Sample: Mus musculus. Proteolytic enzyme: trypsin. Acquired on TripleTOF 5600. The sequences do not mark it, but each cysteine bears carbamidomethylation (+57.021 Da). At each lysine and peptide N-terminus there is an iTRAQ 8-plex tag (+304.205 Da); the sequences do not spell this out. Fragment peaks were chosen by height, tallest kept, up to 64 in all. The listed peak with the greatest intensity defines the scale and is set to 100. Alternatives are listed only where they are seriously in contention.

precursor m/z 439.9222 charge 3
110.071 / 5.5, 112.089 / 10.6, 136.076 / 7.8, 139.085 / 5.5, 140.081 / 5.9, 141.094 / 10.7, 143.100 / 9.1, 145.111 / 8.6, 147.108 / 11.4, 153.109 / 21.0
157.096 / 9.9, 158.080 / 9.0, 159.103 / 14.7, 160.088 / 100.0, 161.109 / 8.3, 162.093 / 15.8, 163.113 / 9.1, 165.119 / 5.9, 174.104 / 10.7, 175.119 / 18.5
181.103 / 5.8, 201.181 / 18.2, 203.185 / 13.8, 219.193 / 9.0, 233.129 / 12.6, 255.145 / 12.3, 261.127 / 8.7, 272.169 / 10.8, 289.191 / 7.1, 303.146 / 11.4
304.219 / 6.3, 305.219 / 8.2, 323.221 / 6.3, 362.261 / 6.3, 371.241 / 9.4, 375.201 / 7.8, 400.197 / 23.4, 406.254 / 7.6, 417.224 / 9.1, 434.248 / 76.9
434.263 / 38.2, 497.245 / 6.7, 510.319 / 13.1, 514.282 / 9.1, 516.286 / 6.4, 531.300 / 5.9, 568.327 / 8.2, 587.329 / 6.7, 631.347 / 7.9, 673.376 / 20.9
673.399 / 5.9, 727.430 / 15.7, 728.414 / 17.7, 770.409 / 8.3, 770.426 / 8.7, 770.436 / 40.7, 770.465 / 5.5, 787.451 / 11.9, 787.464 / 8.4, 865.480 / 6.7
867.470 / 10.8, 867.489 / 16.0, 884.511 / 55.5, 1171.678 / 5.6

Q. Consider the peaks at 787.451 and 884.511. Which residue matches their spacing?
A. Difference 97.060, in line with proline (P) (residue mass 97.053).

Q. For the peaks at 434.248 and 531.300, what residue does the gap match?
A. They sit 97.052 apart, and that matches proline (P) (residue mass 97.053).

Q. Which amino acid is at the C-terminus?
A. Arginine, symbol R.

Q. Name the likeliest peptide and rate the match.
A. EPPYRVPR, 99%

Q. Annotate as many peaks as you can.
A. y1+ +R = 175.119; y2+ +P = 272.169; y3+ +V = 371.241; y6+ +PYR = 787.451; y7+ +P = 884.511; b1+ +E = 434.248; b2+ +P = 531.300; y2-NH3+ = 255.145; y4-NH3+ = 510.319; y5-NH3+ = 673.376; y6-NH3+ = 770.426; y7-NH3+ = 867.489; a1+ = 406.254; int. PYR = 417.224; int. PYRV = 516.286; immonium Y = 136.076

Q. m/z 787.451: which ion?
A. For m/z 787.451, the assignment is y6+: the last 6 residues (PYRVPR), charge 1+.

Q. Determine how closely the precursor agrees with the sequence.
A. Error -4.5 ppm vs. calculated m/z 439.9242.

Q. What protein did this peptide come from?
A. Matrin-3 (Matr3, Q8K310), residues 168 to 175; it is shared, with other genes numbering 1.